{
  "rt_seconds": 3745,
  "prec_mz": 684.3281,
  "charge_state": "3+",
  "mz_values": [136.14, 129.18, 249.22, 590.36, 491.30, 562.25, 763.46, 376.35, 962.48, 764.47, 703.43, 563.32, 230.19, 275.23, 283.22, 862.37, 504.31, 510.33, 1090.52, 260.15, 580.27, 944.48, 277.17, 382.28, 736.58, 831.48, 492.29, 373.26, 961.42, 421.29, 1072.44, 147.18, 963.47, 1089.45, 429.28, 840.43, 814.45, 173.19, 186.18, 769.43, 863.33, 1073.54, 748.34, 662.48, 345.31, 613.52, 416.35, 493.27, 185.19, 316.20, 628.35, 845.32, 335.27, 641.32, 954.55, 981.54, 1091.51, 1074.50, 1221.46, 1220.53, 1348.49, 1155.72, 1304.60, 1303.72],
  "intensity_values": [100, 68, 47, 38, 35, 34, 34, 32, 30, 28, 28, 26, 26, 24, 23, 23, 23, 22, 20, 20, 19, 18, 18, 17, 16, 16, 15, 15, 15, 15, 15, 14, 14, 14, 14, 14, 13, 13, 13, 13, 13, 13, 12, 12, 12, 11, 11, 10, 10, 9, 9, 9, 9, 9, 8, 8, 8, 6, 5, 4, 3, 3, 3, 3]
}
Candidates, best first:
  GGYGGGMPANVQMQLVDTKAG [firm, 99%]
Precursor error: +0.6 ppm
Backbone bonds with an ion: 13 of 20
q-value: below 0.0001
Protein match: CDC42 small effector protein 2 (CDC42SE2, Q9NRR3)
Protein positions: 64-84
Measured neutral mass: 2049.962 Da
Order taken from the database: G1-G4, G5-M7, P8-A9, A20-G21
Peak labels: 136.14 (imm Y), 129.18 (y2-H2O), 590.36 (y6), 491.30 (y5), 562.25 (b7-H2O), 376.35 (y4), 962.48 (y9), 703.43 (y7), 275.23 (y3), 862.37 (b10), 1090.52 (y10), 260.15 (b3-H2O), 580.27 (b7), 736.58 (y14(2+)), 831.48 (y8), 492.29 (y5 13C), 961.42 (b11), 147.18 (y2), 963.47 (y9 13C), 1089.45 (b12), 814.45 (y8-NH3), 863.33 (b10 13C), 748.34 (b9), 416.35 (y8(2+)), 845.32 (b10-NH3), 335.27 (b4), 1091.51 (y10 13C), 1220.53 (b13), 1348.49 (b14), 1303.72 (y12)

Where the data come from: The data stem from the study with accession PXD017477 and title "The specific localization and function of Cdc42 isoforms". Sample origin: Homo sapiens. Sample conditions: strain: HEK; material: cell lysate; extract: GFP-Trap immunoprecipitation, on-bead trypsin/LysC digest; time: 2 days after transfection. Digest: trypsin. The measurements used Orbitrap Fusion as the mass spectrometer and HCD for fragmentation. Fragment masses are of low resolution, good to about 0.5 m/z.